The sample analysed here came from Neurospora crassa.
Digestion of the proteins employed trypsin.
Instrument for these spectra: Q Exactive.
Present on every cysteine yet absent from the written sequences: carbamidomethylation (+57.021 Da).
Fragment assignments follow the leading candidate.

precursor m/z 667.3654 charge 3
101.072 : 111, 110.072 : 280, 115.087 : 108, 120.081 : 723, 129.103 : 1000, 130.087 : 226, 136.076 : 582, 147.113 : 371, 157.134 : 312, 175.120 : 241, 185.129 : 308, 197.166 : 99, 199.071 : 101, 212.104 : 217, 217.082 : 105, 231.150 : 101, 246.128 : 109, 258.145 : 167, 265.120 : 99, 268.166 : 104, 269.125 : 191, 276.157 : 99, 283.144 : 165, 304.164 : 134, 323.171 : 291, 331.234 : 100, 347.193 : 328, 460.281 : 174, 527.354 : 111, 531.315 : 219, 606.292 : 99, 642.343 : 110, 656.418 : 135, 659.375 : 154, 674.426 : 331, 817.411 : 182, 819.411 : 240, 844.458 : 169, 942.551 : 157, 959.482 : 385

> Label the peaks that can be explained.
147.113: y1 +K, 276.157: y2 +E, 347.193: y3 +A, 460.281: y4 +L, 531.315: y5 +A, 659.375: y6 +Q, 844.458: y8 +GQ, 959.482: y9 +D, 527.354: b5, 674.426: b6 +F, 942.551: b9 +PNG, 129.103: y1-H2O, 130.087: y1-NH3, 258.145: y2-H2O, 642.343: y6-NH3, 656.418: b6-H2O, 157.134: int(LA-CO), 185.129: int(LA), 212.104: int(PN), 269.125: int(PNG), 101.072: imm(Q), 120.081: imm(F)

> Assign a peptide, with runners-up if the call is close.
KLLATFPNGVDGQQALAEK
P(correct): 99%
Could also be: n/a

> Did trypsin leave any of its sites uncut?
1 in total, after K1.

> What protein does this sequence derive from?
phosphoserine transaminase (ser-7, Q7RWH9), residues 317 to 335.